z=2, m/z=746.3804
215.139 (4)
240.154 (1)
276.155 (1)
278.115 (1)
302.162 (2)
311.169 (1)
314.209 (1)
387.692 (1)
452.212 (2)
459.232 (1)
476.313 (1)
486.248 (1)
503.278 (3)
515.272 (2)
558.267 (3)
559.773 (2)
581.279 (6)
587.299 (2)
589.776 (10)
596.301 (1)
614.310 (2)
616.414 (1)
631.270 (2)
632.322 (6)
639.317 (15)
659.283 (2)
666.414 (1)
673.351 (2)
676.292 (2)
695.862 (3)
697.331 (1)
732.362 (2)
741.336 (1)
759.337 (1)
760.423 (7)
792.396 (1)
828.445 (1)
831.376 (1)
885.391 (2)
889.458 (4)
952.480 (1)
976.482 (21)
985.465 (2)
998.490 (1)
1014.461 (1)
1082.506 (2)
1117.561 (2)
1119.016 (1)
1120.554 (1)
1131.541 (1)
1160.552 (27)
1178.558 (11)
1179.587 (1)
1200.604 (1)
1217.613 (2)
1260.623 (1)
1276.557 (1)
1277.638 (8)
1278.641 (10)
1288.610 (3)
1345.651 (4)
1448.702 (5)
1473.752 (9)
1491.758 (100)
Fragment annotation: {"b2": 215.139, "y2": 276.155, "b3": 314.209, "y4-NH3": 486.248, "y4": 503.278, "y9-NH3++": 581.279, "y5-H2O": 614.310, "y5": 632.322, "y10++": 639.317, "y11++": 695.862, "b6": 732.362, "y6": 760.423, "y7": 889.458, "y8": 976.482, "b9": 1117.561, "y9-H2O": 1160.552, "y9": 1178.558, "y10-NH3": 1260.623, "y10": 1277.638, "y10 M+1": 1278.641, "b11": 1345.651, "precursor": 1491.758}
Plausible peptides:
- TLVW[Oxidation]SEKEQVEK, 0.90
Elemental formula: C66H106N16O23
Calculated mass: 1490.7617 Da
Precursor mass error: -10.3 ppm
Share of listed intensity explained: 74%
Bond coverage: 11 of 11
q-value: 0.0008
From protein: Leukotriene A-4 hydrolase (LTA4H, P09960)
Residues: 219-230
Protein's organism: Homo sapiens
Order not shown by the fragments: none

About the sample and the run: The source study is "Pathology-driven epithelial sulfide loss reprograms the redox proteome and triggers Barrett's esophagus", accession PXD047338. The sample was sourced from Homo sapiens. Sample details: material: esophageal biopsy. The proteins were cleaved with trypsin. The data come from timsTOF Pro 2.